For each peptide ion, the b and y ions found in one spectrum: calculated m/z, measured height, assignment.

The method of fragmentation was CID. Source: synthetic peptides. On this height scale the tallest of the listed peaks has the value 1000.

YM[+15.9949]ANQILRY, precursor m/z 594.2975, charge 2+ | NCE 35
182.081 (20) = y1
282.679 (20) = y4++
311.106 (240) = b2
338.182 (560) = y2
382.143 (120) = b3
451.266 (360) = y3
496.186 (110) = b4
503.761 (860) = b8++
512.766 (100) = y8++
564.350 (210) = y4
624.245 (70) = b5
692.409 (120) = y5
737.329 (100) = b6
806.452 (250) = y6
850.413 (150) = b7
877.489 (1000) = y7
1006.514 (20) = b8
1024.524 (20) = y8

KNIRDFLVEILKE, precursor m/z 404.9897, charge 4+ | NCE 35
148.060 (20) = y1
195.123 (20) = y3++
251.665 (160) = y4++
258.813 (10) = b6+++
276.155 (140) = y2
316.187 (100) = y5++
329.531 (170) = b8+++
356.229 (20) = b3
365.721 (30) = y6++
372.545 (380) = b9+++
387.716 (80) = b6++
389.239 (420) = y3
410.240 (40) = b10+++
444.259 (1000) = b7++
447.934 (30) = b11+++
490.633 (40) = b12+++
493.793 (760) = b8++
496.952 (10) = y12+++
502.324 (460) = y4
558.314 (760) = b9++
614.856 (100) = b10++
631.366 (290) = y5
671.398 (40) = b11++

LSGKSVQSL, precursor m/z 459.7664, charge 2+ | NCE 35
132.102 (40) = y1
201.123 (330) = b2
219.134 (620) = y2
258.145 (10) = b3
347.193 (120) = y3
350.703 (70) = b7++
386.240 (110) = b4
394.219 (370) = b8++
403.224 (60) = y8++
473.272 (30) = b5
533.293 (50) = y5
572.340 (180) = b6
661.388 (20) = y6
700.399 (1000) = b7
718.409 (740) = y7
787.431 (220) = b8
805.441 (290) = y8